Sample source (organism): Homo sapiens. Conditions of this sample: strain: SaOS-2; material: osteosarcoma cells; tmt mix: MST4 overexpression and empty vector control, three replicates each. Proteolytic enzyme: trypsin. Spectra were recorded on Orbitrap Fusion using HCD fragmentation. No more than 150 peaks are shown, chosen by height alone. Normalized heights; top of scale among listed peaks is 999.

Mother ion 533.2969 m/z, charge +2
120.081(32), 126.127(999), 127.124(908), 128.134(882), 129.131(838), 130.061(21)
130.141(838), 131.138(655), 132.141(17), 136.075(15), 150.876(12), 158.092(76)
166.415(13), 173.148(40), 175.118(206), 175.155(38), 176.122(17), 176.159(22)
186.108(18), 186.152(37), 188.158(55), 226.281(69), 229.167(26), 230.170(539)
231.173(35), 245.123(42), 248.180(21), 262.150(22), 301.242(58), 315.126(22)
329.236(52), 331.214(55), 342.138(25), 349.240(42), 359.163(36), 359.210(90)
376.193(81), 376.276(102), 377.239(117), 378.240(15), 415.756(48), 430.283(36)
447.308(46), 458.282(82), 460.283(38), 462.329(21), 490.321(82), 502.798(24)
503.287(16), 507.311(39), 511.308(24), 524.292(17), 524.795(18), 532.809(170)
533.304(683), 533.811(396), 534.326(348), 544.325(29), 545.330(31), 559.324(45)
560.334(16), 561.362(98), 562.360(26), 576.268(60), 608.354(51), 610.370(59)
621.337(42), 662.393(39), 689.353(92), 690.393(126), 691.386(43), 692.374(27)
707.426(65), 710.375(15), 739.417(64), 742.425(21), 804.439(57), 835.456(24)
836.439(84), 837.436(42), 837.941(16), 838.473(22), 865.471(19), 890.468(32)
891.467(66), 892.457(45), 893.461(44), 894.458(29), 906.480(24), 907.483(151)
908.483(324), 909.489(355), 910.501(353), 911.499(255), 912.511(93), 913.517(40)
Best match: [+229.1629]-FIAENSR 0.99
Monoisotopic mass: 1064.5817 Da
Matched intensity: 58%
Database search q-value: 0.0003
Source protein: Queuosine 5'-phosphate N-glycosylase/hydrolase (QNG1, Q5T6V5)
Position in protein: 13-19
Taxon: Homo sapiens
Observed mass: 1064.579 Da
Matched peaks:
  120.081 immonium F
  126.127 reporter ion
  127.124 reporter ion
  128.134 reporter ion
  129.131 reporter ion
  130.141 reporter ion
  131.138 reporter ion
  132.141 reporter ion+i
  158.092 y1-NH3
  175.118 y1
  176.122 y1+i
  230.170 intact tag
  231.173 intact tag+i
  245.123 y2-NH3
  262.150 y2
  315.126 internal AEN
  349.240 a1
  359.163 y3-NH3
  376.193 y3
  377.239 b1
  378.240 b1+i
  462.329 a2
  490.321 b2
  524.292 parent-H2O(2+)
  524.795 parent-H2O(2+)+i
  561.362 b3
  562.360 b3+i
  576.268 y5
  689.353 y6
  690.393 b4
  804.439 b5
  891.467 b6